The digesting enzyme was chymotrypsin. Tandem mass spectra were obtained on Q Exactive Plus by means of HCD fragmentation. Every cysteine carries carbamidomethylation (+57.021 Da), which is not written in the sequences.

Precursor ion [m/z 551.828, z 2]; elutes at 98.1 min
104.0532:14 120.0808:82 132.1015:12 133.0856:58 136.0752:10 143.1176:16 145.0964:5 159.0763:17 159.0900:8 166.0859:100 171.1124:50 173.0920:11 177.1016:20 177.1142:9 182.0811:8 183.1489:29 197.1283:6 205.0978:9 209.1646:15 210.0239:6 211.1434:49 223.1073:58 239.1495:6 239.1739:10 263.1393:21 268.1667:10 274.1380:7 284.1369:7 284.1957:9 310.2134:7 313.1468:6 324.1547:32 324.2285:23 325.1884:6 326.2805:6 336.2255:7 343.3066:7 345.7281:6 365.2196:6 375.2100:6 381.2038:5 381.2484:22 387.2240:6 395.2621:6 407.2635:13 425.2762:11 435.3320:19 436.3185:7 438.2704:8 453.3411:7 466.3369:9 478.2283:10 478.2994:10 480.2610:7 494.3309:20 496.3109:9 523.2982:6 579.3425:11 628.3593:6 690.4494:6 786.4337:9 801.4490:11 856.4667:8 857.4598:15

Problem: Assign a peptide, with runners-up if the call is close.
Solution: VAIPIITATGF
Posterior probability: 99%

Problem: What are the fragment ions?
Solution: 120.0808 [immonium F]; 143.1176 [a_2]; 145.0964 [int. TA-CO]; 159.0763 [int. TG]; 166.0859 [y_1]; 171.1124 [b_2]; 173.0920 [int. TA]; 183.1489 [int. IP-CO]; 205.0978 [y_2-H2O]; 211.1434 [int. IP]; 223.1073 [y_2]; 274.1380 [int. TAT]; 284.1957 [b_3]; 324.1547 [y_3]; 324.2285 [int. IPI]; 381.2484 [b_4]; 387.2240 [int. ITAT]; 395.2621 [int. AIPI]; 425.2762 [int. PIIT]; 466.3369 [a_5]; 478.2283 [y_5-H2O]; 494.3309 [b_5]; 496.3109 [int. PIITA]; 690.4494 [b_7-H2O]; 801.4490 [y_8-H2O]

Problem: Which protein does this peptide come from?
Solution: ATP-binding cassette sub-family D member 2 (ABCD2, Q9UBJ2), residues 360 to 370.

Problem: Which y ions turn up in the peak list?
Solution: y1, y2 and y3.